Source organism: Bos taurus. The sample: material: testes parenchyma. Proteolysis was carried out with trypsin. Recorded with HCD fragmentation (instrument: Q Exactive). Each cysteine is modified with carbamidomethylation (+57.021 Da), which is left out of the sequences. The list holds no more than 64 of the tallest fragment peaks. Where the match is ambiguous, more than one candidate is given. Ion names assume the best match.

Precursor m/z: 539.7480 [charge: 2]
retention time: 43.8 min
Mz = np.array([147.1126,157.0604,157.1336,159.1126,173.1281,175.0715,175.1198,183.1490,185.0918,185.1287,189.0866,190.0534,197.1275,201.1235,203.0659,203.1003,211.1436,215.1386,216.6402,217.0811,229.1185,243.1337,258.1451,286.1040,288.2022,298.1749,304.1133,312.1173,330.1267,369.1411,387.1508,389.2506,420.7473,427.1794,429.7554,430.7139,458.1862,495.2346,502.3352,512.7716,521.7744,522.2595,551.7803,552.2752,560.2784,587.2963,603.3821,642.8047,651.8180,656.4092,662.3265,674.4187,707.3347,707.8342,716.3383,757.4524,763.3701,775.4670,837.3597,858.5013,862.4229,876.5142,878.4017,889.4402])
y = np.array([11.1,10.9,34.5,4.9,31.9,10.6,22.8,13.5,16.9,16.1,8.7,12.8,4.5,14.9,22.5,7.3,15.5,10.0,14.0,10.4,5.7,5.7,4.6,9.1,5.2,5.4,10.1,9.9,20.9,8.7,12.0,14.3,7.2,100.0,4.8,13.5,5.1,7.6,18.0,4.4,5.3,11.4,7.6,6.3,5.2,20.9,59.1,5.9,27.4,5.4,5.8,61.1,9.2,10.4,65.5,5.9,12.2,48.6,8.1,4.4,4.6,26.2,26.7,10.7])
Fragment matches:
mz,ion
190.05,b1
147.11,y1
889.44,y7
560.28,y4
258.15,y2-H2O
Peptide candidates:
1. [Acetyl]-M[Oxidation]ESIFHEK (probable, 90%)
Chemical formula: C47H71N11O16S; Bonds covered: 3 of 7; Order not shown by the fragments: E2-I4, F5-E7
Another precursor seems to contribute: SDTTATLTIR, charge 2, m/z 539.79; its peaks: y1 175.12, b2 203.07, y2 288.20, b3 304.11, y3 389.25, y4 502.34, y5 603.38, y6 674.42, y7 775.47, y8 876.51